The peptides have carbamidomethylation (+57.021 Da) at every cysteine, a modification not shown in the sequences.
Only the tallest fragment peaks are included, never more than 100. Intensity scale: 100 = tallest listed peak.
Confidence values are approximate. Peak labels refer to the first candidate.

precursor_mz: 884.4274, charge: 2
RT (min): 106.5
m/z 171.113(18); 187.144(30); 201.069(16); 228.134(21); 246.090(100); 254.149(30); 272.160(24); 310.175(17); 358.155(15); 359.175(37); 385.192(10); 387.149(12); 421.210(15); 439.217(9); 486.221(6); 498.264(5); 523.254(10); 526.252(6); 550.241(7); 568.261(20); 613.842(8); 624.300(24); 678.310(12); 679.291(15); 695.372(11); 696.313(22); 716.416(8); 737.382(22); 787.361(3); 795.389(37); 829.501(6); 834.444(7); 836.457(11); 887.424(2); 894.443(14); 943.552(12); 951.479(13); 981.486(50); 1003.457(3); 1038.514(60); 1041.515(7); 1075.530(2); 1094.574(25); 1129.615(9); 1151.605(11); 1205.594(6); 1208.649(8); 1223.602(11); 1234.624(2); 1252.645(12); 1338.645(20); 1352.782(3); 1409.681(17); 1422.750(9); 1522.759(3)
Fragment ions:
b2: 246.090
y8: 981.486
b3: 359.175
y6: 795.389
y9: 1094.574
y5: 696.313
internal-NL: 228.134
y4: 568.261
y11: 1338.645
y12: 1409.681
y2: 310.175
y5-NH3: 679.291
y3-H2O: 421.210
y7: 894.443
internal-QEE: 387.149
y5-H2O: 678.310
y10: 1223.602
y3: 439.217
y4-H2O: 550.241
internal-VQEE: 486.221
y10-H2O: 1205.594
b7: 787.361
y13: 1522.759
Potential peptides:
1. MNLADEISVVQEEYK	very high
PTMs: none; Calculated monoisotopic mass: 1766.8397 Da; Error: +0.3 ppm; Backbone bonds with an ion: 12 of 14; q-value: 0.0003; Protein: Alpha-2-macroglobulin (LOC106580921, A0A1S3NRT6); Taxon: Salmo salar; Observed mass: 1766.840 Da

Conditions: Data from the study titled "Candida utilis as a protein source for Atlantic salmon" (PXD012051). Species sampled: Salmo salar. The sample: material: blood plasma. Digestion: trypsin. Run on Q Exactive.